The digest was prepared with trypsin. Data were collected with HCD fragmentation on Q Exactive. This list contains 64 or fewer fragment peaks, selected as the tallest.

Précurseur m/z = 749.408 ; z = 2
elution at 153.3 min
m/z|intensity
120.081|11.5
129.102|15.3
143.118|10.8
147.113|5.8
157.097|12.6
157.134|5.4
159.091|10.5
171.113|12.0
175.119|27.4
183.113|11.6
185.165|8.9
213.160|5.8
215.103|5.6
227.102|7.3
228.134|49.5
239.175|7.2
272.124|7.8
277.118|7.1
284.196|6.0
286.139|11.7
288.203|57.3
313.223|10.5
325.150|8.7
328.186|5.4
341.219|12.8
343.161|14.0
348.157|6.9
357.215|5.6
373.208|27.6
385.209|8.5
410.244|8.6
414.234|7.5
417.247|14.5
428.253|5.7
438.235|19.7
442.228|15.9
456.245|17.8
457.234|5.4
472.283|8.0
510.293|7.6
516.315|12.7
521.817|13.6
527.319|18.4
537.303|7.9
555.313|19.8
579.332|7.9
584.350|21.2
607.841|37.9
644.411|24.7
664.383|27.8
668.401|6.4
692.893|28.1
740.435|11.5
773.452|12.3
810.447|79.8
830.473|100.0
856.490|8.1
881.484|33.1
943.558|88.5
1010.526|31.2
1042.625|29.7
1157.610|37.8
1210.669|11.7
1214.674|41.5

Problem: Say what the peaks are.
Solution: {"120.081": "Imm-F", "129.102": "a2", "157.097": "b2", "175.119": "y1", "228.134": "b3", "284.196": "int. VAL", "313.223": "a4", "341.219": "b4", "348.157": "int. FEA", "584.350": "y5", "810.447": "y7", "881.484": "y8", "1010.526": "y9"}

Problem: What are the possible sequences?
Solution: GVALFEAPEPLAQR
Match probability: 99%
Close rivals: nothing close

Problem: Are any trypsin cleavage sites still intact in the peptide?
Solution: None present.

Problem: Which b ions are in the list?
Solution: b2, b3 and b4.